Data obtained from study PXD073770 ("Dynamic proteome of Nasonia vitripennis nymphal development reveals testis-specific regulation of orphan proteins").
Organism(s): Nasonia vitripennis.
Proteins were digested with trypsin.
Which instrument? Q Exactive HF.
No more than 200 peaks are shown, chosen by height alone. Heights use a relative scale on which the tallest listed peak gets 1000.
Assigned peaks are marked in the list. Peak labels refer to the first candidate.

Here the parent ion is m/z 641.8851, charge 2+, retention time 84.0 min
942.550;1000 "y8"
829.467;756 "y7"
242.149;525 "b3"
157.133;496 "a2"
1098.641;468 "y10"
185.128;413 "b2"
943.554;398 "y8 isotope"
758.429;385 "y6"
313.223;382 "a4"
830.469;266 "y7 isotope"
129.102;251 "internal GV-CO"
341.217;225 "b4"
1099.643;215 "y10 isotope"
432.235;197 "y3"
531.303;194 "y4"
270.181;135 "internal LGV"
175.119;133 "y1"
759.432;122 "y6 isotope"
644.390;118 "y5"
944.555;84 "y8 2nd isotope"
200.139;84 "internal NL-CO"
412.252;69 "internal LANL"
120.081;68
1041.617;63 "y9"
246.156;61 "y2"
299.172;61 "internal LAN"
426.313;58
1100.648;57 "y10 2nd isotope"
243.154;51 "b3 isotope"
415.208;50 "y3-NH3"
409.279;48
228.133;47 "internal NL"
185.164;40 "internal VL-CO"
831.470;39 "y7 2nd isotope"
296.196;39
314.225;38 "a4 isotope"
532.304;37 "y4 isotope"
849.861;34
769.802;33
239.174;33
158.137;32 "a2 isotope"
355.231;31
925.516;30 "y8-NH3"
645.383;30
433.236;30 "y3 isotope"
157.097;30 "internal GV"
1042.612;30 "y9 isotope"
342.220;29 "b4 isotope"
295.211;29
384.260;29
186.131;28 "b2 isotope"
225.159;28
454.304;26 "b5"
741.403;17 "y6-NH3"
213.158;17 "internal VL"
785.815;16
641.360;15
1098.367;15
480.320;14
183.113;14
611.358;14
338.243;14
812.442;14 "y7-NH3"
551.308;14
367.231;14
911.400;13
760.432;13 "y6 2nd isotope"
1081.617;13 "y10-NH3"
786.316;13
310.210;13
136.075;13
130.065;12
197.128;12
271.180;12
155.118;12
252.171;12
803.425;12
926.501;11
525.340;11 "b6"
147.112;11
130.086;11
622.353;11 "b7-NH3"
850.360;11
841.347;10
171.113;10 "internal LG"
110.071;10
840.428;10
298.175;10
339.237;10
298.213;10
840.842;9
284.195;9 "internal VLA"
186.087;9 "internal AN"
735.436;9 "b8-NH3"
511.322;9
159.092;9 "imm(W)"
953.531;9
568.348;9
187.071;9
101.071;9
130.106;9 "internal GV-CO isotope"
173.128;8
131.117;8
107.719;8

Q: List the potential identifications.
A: ALGVLANLVWAR
ID confidence: very strong

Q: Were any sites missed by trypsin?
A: No.

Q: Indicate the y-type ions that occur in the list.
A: y1, y2, y3, y4, y5, y6, y7, y8, y9 and y10.